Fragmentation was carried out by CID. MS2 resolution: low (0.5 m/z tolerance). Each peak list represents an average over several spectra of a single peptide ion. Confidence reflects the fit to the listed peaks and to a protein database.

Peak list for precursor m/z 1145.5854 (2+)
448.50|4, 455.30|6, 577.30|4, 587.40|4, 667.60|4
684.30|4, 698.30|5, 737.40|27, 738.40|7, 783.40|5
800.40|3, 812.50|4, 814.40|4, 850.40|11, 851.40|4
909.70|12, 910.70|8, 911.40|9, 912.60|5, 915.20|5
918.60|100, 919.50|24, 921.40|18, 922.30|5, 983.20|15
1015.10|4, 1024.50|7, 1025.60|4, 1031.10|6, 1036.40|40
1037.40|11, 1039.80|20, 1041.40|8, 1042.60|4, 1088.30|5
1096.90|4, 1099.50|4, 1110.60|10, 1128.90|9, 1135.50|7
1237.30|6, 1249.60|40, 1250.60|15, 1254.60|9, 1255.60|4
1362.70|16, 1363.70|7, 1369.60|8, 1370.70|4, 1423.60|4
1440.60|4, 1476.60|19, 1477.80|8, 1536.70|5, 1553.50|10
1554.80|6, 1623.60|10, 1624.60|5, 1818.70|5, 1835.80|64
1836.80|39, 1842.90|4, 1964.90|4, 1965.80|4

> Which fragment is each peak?
577.30 y_5, 737.40 y_6, 850.40 y_7, 921.40 y_8, 1036.40 y_9, 1135.50 y_10, 1249.60 y_11, 1362.70 y_12, 1476.60 y_13, 1623.60 y_14, 812.50 y_14²⁺, 1835.80 y_16, 918.60 y_16²⁺, 1964.90 y_17, 983.20 y_17²⁺, 1039.80 y_18²⁺, 455.30 b_4, 814.40 b_7, 1041.40 b_9, 1254.60 b_11, 1369.60 b_12, 1440.60 b_13, 1553.50 b_14, 1842.90 b_16, 1818.70 y_16-NH3, 909.70 y_16-H2O²⁺, 911.40 b_8-NH3, 1024.50 b_9-NH3, 1423.60 b_13-NH3, 1536.70 b_14-NH3, 738.40 y_6 M+1, 851.40 y_7 M+1, 912.60 b_8-NH3 M+1, 922.30 y_8 M+1, 1025.60 b_9-NH3 M+1, 1037.40 y_9 M+1, 1042.60 b_9 M+1, 1250.60 y_11 M+1, 1255.60 b_11 M+1, 1363.70 y_12 M+1, 1370.70 b_12 M+1, 1624.60 y_14 M+1, 1836.80 y_16 M+1, 1965.80 y_17 M+1

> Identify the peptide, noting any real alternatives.
1. VLLEPDFNLNVDAIC[+57.0215]ETLSK (99%)

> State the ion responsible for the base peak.
m/z 918.60 is labelled y_16²⁺, which refers to the last 16 residues (PDFNLNVDAICETLSK), charge 2+.